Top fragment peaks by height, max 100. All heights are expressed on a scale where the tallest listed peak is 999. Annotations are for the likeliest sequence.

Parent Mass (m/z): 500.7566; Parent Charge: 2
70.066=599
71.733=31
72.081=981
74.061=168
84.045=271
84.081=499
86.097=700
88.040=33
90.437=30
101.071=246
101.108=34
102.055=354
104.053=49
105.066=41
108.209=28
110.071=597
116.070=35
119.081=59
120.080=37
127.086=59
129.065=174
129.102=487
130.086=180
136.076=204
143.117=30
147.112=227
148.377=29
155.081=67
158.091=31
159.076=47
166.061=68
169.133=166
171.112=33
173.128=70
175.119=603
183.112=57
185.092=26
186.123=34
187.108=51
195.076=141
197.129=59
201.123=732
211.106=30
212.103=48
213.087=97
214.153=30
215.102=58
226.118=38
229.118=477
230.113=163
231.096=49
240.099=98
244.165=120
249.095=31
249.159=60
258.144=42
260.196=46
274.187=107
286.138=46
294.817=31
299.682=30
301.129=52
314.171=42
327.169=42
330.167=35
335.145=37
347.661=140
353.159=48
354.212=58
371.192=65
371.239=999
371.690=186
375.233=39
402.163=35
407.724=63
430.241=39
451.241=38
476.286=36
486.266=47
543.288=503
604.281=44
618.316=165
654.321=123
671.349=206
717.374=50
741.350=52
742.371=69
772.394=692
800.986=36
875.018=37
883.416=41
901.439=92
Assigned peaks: 70.07: imm P | 72.08: imm V | 74.06: imm T | 84.05: imm E-H2O | 88.04: imm D | 101.07: imm Q | 102.06: imm E | 158.09: y1-NH3 | 169.13: internal PV-CO | 175.12: y1 | 185.09: internal DP-CO | 197.13: internal PV | 201.12: a2 | 211.11: b2-H2O | 212.10: internal TQ-H2O | 213.09: internal DP | 229.12: b2 | 230.11: internal TQ | 231.10: internal ET | 274.19: y2 | 327.17: y6-H2O++ | 330.17: b3 | 354.21: y3-NH3 | 371.24: y3 | 402.16: internal TQGD | 486.27: y4 | 543.29: y5 | 654.32: y6-NH3 | 671.35: y6 | 772.39: y7 | 901.44: y8
First choice: VETQGDPVR
Certainty: 99%
Other contenders: none
Mods: none
Chemical formula: C41H69N13O16
Monoisotopic mass: 999.4985 Da
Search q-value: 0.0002
From protein: Band 4.1-like protein 4A (Epb41l4a, P52963)
Taxon: Mus musculus
Precursor neutral mass: 999.499 Da
Order taken from the database: none

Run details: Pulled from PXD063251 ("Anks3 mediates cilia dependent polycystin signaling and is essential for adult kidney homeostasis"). Sample species: Mus musculus. Sample conditions: strain: Pkd1 flox/flox; Pax8rtTA; TetOCre; material: primary kidney cell culture; extract: anti-Anks3 immunoprecipitate, 75 kDa gel band. Protein cleavage by trypsin. Data were collected on Q Exactive Plus.